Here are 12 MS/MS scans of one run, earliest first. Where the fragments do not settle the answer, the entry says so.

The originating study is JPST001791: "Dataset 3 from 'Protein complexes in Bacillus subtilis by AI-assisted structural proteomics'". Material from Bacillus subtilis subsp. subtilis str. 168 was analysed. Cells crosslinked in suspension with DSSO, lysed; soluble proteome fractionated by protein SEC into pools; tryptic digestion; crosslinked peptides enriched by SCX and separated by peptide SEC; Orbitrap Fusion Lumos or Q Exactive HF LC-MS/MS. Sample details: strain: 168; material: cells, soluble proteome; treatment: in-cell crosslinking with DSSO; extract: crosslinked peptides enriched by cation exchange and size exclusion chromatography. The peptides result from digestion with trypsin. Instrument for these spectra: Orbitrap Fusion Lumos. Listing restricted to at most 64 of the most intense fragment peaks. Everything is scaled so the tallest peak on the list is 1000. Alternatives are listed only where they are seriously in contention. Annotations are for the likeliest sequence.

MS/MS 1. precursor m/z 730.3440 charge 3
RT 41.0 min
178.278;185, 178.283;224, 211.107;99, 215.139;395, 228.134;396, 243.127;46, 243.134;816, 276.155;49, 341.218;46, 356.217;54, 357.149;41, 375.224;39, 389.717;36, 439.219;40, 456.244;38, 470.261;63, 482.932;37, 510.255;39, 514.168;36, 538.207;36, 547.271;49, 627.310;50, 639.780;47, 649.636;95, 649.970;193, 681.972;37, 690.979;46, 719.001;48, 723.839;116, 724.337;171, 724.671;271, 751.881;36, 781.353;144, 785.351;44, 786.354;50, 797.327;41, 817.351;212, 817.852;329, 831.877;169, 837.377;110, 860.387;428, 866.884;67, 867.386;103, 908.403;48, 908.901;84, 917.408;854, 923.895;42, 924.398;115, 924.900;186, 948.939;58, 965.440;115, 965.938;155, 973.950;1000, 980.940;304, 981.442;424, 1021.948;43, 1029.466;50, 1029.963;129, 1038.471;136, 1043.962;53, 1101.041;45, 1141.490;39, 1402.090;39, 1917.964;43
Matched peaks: 276.16 [y2 +EK]; 375.22 [y3 +V]; 547.27 [y5 +GD]; 723.84 [y13++]; 781.35 [y14++ +D]; 831.88 [y15++ +T]; 860.39 [y16++ +G]; 917.41 [y17++ +N]; 973.95 [y18++ +I]; 649.64 [y18+++]; 1038.47 [y19++ +E]; 243.13 [b2 +LE]; 356.22 [b3 +I]; 470.26 [b4 +N]; 908.40 [y17-H2O++]; 908.90 [y17-NH3++]; 965.44 [y18-NH3++]; 1029.96 [y19-NH3++]; 510.26 [b5-NH3]; 215.14 [a2]; 724.34 [precursor-H2O+++]; 724.67 [precursor-NH3+++]; 228.13 [internal IN]; 649.97 [y18+++ M+1]; 965.94 [y18-NH3++ M+1]
Best candidate: LEINGTDAEAERDVEGDVEK
Probability correct: 0.99
Modifications: none
Calculated mass: 2188.0131 Da
Precursor mass error: -1.4 ppm
Species: Bacillus subtilis

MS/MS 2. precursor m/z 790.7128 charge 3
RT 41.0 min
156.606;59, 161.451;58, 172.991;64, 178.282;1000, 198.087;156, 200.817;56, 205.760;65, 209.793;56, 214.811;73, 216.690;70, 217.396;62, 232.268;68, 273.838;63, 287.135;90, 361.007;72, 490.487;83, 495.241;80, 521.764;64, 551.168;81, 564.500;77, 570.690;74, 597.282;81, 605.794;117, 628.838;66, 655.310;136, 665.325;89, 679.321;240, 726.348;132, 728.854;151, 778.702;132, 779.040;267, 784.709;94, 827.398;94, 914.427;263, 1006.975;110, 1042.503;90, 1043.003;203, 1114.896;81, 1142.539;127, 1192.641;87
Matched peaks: 655.31 [y5]; 726.35 [y6 +A]; 827.40 [y7 +T]; 914.43 [y8 +S]; 1142.54 [y10 +EV]; 1006.98 [y18++]; 1042.50 [y19++ +A]; 287.14 [b4]; 679.32 [b14++]; 728.85 [b15++ +V]; 198.09 [b3-H2O]; 605.79 [b13-H2O++]; 784.71 [precursor-H2O+++]; 1043.00 [y19++ M+1]
Best candidate: GSAAADNSRPTTVEVSTADFVM[Oxidation]K
Probability correct: 0.90
Modifications: oxidation on M22
Calculated mass: 2369.1169 Da
Precursor mass error: -0.1 ppm
Species: Bacillus subtilis

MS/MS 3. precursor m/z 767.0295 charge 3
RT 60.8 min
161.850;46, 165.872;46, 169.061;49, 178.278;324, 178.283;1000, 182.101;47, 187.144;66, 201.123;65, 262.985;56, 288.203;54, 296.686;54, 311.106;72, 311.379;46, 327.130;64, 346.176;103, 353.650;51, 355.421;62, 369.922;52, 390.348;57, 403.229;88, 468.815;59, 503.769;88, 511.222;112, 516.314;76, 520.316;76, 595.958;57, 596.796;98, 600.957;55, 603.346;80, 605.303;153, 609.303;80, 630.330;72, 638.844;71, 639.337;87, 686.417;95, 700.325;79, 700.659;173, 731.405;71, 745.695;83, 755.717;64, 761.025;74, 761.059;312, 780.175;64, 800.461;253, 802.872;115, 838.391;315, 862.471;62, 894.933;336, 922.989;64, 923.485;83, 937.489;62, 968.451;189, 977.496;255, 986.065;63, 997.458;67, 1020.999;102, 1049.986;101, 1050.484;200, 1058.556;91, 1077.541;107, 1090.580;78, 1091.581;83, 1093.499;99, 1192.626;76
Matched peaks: 802.87 [y14++]; 838.39 [y15++ +A]; 894.93 [y16++ +L]; 1049.99 [y18++ +YM[+15.9949]]; 700.33 [y18+++]; 1093.50 [y19++ +S]; 201.12 [b2 +IS]; 511.22 [b4 +YM[+15.9949]]; 346.18 [b3-H2O]; 745.70 [precursor-CH4SO+++]; 761.03 [precursor-H2O+++]; 700.66 [y18+++ M+1]; 1050.48 [y18++ M+1]
Best candidate: ISYM[+15.9949]LADSAAAC[+71.0371]LLTHQEM[+15.9949]K
Probability correct: 0.90
Species: Bacillus subtilis

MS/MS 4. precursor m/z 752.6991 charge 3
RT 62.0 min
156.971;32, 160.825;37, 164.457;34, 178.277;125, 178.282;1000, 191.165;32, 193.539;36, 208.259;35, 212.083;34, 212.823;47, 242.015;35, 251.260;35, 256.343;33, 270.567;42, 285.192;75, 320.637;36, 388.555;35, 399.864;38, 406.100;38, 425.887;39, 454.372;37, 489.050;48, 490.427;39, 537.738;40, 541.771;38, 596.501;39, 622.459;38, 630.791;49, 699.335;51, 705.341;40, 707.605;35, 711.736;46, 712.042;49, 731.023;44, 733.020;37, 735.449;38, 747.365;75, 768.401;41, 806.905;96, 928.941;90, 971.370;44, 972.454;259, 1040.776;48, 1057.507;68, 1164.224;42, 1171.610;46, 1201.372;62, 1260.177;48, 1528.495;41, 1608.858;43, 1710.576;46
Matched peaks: 806.91 [y14++]; 928.94 [y16++ +DE]; 972.45 [y17++ +S]; 1057.51 [y19++ +GL]; 705.34 [y19+++]
Best candidate: AAGLSDEEAIM[Oxidation]FAFEANTKPK
Probability correct: 0.60
Other possibilities: something else - 0.40

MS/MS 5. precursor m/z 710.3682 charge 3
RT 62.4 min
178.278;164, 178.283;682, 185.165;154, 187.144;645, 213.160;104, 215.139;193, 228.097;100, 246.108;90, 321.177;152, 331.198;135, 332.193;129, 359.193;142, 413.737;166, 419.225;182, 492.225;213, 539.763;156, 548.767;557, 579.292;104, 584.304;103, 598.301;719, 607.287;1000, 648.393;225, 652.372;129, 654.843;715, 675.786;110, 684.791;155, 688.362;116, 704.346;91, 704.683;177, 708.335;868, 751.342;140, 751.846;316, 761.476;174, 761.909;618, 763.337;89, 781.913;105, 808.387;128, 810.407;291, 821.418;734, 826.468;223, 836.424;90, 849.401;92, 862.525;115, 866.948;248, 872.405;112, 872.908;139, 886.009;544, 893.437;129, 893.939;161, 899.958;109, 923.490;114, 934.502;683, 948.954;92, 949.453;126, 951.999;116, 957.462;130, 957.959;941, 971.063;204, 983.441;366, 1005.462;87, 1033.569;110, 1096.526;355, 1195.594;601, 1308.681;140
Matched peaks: 332.19 [y4]; 419.23 [y5 +S]; 607.29 [y7 +GM]; 708.34 [y8 +T]; 821.42 [y9 +I]; 934.50 [y10 +I]; 1033.57 [y11 +V]; 983.44 [b9]; 492.23 [b9++]; 1096.53 [b10 +L]; 548.77 [b10++]; 1195.59 [b11 +V]; 598.30 [b11++]; 1308.68 [b12 +I]; 654.84 [b12++]; 761.91 [b14++ +IT]; 539.76 [b10-H2O++]; 781.91 [b15-NH3++]; 185.17 [internal LV-CO]; 213.16 [internal LV]
Best candidate: SVSESHDIQLVIITGMSGAGK
Probability correct: 0.90
Modifications: none
Calculated mass: 2128.0834 Da
Precursor mass error: -0.3 ppm
Species: Bacillus subtilis
Likely co-fragmented peptide: TLEDRNFEM[Oxidation]DTLTLLSSK, 3+, precursor 710.35. Ions: 215.14 [b2]; 321.18 [y3]; 648.39 [y6]; 761.48 [y7]; 862.53 [y8]; 1005.46 [b8]

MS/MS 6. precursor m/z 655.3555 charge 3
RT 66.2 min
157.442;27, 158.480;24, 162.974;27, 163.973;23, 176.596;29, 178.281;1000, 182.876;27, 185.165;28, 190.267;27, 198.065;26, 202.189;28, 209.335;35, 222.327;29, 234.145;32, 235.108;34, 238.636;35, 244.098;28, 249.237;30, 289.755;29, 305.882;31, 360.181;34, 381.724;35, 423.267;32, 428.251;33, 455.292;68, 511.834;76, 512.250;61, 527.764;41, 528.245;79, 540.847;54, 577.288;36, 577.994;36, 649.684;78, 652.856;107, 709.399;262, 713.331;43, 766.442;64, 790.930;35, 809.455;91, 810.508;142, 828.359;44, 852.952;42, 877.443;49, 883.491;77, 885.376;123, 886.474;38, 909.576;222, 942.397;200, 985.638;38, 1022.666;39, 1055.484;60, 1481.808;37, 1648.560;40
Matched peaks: 713.33 [y7]; 828.36 [y8 +D]; 885.38 [y9 +G]; 942.40 [y10 +G]; 1055.48 [y11 +I]; 528.25 [y11++]; 810.51 [b8]; 909.58 [b9 +V]; 455.29 [b9++]; 1022.67 [b10 +I]; 511.83 [b10++]; 649.68 [precursor-NH3+++]
Best candidate: KLGIEGLVVIGGDGSYMGAK
Probability correct: 0.90
Modifications: none
Calculated mass: 1963.0448 Da
Precursor mass error: -0.1 ppm
Species: Bacillus subtilis

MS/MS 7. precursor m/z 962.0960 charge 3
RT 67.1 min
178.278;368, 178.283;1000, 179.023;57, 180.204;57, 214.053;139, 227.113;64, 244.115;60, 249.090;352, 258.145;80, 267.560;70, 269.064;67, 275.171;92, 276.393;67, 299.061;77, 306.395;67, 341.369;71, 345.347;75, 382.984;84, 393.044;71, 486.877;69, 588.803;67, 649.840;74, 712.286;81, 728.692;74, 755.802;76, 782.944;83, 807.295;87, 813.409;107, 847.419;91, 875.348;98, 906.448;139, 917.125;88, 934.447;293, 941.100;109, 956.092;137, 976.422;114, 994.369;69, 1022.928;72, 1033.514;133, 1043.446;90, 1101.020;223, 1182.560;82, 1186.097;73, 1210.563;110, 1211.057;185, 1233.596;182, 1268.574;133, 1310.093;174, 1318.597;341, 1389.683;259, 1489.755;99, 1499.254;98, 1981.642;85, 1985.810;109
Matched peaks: 275.17 [y2 +QK]; 847.42 [y7]; 934.45 [y8 +S]; 1033.51 [y9 +V]; 1233.60 [y11 +AE]; 1389.68 [y13 +GV]; 813.41 [y15++ +HV]; 906.45 [y16++ +W]; 1210.56 [y21++]; 1318.60 [y23++ +TD]; 249.09 [b2 +TM[Oxidation]]; 258.15 [y2-NH3]; 1310.09 [y23-NH3++]; 956.09 [precursor-H2O+++]; 1211.06 [y21++ M+1]
Best candidate: TM[Oxidation]TDGYDSWWHVGVAEVSEQESVQK
Probability correct: 0.90
Modifications: oxidation on M2
Calculated mass: 2883.2658 Da
Precursor mass error: +0.1 ppm
Species: Bacillus subtilis

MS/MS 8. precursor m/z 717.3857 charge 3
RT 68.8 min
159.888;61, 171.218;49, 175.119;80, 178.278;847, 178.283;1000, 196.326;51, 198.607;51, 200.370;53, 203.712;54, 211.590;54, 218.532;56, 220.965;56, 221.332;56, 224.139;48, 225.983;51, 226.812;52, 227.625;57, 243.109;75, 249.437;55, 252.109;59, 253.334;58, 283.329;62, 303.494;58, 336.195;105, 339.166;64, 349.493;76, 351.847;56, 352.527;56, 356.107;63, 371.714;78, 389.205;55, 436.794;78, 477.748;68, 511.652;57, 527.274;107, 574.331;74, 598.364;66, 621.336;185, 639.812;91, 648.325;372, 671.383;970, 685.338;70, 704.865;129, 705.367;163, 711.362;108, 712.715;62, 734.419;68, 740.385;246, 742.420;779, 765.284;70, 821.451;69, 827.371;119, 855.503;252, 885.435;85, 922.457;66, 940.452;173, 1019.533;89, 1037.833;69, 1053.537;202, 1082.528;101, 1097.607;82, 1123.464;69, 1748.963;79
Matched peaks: 175.12 [y1 +R]; 574.33 [y5]; 671.38 [y6 +P]; 336.20 [y6++]; 742.42 [y7 +A]; 371.71 [y7++]; 855.50 [y8 +L]; 1097.61 [y10 +NQ]; 252.11 [b2 +NH]; 827.37 [b7]; 940.45 [b8 +L]; 1053.54 [b9 +L]; 527.27 [b9++]; 648.33 [b11++ +NQ]; 704.87 [b12++ +L]; 740.39 [b13++ +A]; 639.81 [b11-NH3++]; 243.11 [internal NQ]; 705.37 [b12++ M+1]
Best candidate: NHLLDM[Oxidation]SLLNQLAPNALTR
Probability correct: 0.99
Modifications: oxidation on M6
Calculated mass: 2149.1314 Da
Precursor mass error: +1.8 ppm
Species: Bacillus subtilis

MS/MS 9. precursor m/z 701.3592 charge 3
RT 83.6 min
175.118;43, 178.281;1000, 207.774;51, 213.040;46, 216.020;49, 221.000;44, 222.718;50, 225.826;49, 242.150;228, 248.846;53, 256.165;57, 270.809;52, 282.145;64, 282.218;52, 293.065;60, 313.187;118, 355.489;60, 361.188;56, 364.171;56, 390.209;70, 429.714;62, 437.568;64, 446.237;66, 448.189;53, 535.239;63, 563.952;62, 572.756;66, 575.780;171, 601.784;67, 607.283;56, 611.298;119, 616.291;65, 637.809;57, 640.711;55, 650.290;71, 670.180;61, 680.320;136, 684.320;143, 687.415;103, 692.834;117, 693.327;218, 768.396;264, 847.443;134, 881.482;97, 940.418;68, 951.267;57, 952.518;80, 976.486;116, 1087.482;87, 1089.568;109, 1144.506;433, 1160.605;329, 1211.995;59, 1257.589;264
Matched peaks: 768.40 [y6]; 881.48 [y7 +I]; 952.52 [y8 +A]; 256.17 [b3 +IAA]
Best candidate: IAAAFEQYGQAAIFDM[Oxidation]IVK
Probability correct: 0.60
Other possibilities: something else - 0.40

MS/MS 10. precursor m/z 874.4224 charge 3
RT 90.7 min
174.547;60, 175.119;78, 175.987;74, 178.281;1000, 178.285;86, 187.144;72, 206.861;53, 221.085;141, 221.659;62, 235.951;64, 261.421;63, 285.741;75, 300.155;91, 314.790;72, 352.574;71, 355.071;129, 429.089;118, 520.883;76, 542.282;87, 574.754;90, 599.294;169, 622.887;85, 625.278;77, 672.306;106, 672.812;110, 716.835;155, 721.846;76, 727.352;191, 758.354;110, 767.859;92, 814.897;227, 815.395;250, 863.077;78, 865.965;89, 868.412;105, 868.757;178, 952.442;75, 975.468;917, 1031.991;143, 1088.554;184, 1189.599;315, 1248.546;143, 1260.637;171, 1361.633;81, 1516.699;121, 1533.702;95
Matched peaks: 175.12 [y1 +R]; 599.29 [y4 +NYF]; 727.35 [y5 +Q]; 975.47 [y7 +TF]; 1088.55 [y8 +I]; 1189.60 [y9 +T]; 1260.64 [y10 +A]; 300.16 [b3 +EGL]; 542.28 [b5 +EI]; 1248.55 [b11]; 1361.63 [b12 +L]; 1533.70 [b14 +AT]; 868.41 [precursor-H2O+++]
Best candidate: EGLEIQNESM[Oxidation]TLATITFQNYFR
Probability correct: 0.90
Modifications: oxidation on M10
Calculated mass: 2620.2479 Da
Precursor mass error: -1.0 ppm
Species: Bacillus subtilis

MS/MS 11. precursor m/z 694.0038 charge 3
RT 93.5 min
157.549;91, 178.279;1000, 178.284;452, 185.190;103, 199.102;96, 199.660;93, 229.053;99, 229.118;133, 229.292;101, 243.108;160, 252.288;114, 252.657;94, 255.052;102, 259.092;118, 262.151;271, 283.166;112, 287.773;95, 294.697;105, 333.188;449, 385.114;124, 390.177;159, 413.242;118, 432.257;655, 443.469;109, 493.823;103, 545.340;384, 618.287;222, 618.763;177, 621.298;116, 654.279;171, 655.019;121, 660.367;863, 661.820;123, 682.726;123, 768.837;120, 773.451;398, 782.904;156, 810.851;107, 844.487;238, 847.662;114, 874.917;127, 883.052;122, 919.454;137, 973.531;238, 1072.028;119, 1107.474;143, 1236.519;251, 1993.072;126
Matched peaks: 262.15 [y2 +SR]; 333.19 [y3 +A]; 432.26 [y4 +V]; 545.34 [y5 +L]; 660.37 [y6 +D]; 773.45 [y7 +L]; 844.49 [y8 +A]; 973.53 [y9 +E]; 919.45 [y16++]; 243.11 [b3 +NGA]; 390.18 [b4 +F]; 618.29 [b6 +VE]; 1107.47 [b10]; 1236.52 [b11 +E]; 229.12 [internal VE]; 259.09 [internal EE]; 413.24 [internal ALDL]
Best candidate: NGAFVESSWEEALDLVASR
Probability correct: 0.99
Modifications: none
Calculated mass: 2078.9909 Da
Precursor mass error: -0.6 ppm
Species: Bacillus subtilis

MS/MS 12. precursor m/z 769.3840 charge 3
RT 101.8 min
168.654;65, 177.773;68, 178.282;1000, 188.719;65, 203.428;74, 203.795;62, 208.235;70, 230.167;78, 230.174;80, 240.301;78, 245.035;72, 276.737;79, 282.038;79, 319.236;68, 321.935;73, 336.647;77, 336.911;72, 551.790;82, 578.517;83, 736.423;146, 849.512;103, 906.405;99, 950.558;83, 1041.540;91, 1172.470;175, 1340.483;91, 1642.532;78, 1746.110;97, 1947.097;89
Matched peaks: 736.42 [y6]; 849.51 [y7 +L]; 950.56 [y8 +T]; 1172.47 [b9]
Best candidate: RFDC[+71.0371]YTDAELATLIELFSK
Probability correct: 0.60
Other possibilities: something else - 0.40